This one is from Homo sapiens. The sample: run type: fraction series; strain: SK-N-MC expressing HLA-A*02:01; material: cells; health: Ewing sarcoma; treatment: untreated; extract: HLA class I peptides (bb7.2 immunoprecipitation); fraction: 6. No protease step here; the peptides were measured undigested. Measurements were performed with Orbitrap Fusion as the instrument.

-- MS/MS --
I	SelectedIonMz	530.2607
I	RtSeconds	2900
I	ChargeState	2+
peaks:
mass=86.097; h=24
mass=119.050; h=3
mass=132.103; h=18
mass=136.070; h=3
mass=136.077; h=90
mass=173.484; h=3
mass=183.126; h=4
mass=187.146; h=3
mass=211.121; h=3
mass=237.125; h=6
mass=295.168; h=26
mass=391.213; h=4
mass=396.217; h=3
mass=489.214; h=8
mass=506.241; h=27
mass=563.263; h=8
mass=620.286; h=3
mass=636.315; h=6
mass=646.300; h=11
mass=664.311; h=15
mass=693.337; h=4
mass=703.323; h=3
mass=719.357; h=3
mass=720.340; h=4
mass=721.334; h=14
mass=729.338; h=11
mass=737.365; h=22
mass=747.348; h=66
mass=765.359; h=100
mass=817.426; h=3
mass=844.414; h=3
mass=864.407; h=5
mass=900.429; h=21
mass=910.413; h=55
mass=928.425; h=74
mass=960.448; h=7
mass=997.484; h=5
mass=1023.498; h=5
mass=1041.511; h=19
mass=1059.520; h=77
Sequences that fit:
- RAYDGTTYL 0.99
Formula: C47H70N12O16; Theoretical neutral mass: 1058.5033 Da; Mass error: +3.4 ppm; Share of listed intensity explained: 86%; Cleavages seen: 6 of 8; Source protein: Ubiquitin carboxyl-terminal hydrolase 39 (USP39, Q53GS9); Observed mass: 1058.507 Da
Assignments: {"b7": 765.359, "immonium Y": 136.077, "precursor": 1059.520, "b8": 928.425, "b7-H2O": 747.348, "b8-H2O": 910.413, "b4": 506.241, "y2": 295.168, "immonium L/I": 86.097, "a7": 737.365, "a8": 900.429, "y1": 132.103, "b6": 664.311, "b6-H2O": 646.300, "b5": 563.263, "b4-NH3": 489.214, "a6": 636.315, "b3": 391.213, "b2-NH3": 211.121, "y3": 396.217}